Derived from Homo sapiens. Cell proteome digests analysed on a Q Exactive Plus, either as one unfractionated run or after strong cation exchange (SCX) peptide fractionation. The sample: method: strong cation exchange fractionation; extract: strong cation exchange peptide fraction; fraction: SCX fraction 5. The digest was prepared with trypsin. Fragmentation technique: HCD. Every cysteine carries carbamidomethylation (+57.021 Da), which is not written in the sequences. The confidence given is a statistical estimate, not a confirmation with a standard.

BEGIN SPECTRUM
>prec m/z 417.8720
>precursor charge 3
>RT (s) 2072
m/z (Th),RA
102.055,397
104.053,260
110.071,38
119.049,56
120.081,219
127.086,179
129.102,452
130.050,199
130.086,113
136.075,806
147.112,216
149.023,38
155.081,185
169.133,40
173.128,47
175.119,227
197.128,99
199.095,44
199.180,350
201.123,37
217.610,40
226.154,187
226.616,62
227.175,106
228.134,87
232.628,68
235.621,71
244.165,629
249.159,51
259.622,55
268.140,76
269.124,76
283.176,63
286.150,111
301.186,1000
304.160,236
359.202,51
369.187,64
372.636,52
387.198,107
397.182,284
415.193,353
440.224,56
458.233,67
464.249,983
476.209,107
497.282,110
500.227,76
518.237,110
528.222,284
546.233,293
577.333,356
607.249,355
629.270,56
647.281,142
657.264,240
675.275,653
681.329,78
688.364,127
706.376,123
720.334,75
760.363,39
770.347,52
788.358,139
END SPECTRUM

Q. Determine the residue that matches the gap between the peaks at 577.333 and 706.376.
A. The residue mass of glutamate (E) is 129.043, which matches the gap of 129.043.

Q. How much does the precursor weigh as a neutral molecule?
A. 1250.594 Da, which is the difference m/z − 1.00728 multiplied by 3.

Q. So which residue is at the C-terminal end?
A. The residue is lysine (K).

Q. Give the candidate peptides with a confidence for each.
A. EREMELYGPK (99%)

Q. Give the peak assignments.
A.
  102.055 a1+
  104.053 imm M
  127.086 int. GP-CO
  129.102 y1-H2O+
  130.086 y1-NH3+
  136.075 imm Y
  147.112 y1+
  155.081 int. GP
  199.095 b3-H2O++
  226.154 y2-H2O+
  232.628 y4++
  244.165 y2+
  268.140 b2-H2O+
  269.124 b2-NH3+
  283.176 y3-H2O+
  286.150 b2+
  301.186 y3+
  387.198 a3+
  397.182 b3-H2O+
  415.193 b3+
  464.249 y4+
  518.237 a4+
  528.222 b4-H2O+
  546.233 b4+
  577.333 y5+
  647.281 a5+
  657.264 b5-H2O+
  675.275 b5+
  688.364 y6-H2O+
  706.376 y6+
  760.363 a6+
  770.347 b6-H2O+
  788.358 b6+

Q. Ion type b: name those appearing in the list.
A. b2, b3, b4, b5 and b6.

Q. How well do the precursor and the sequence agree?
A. Compared with the calculated m/z (417.8728), the error amounts to -1.9 ppm.

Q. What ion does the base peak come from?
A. m/z 301.186 corresponds to y3+, i.e. the last 3 residues (GPK), charge 1+.

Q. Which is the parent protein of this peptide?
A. Chromobox protein homolog 8 (CBX8, Q9HC52), residues 61 to 70.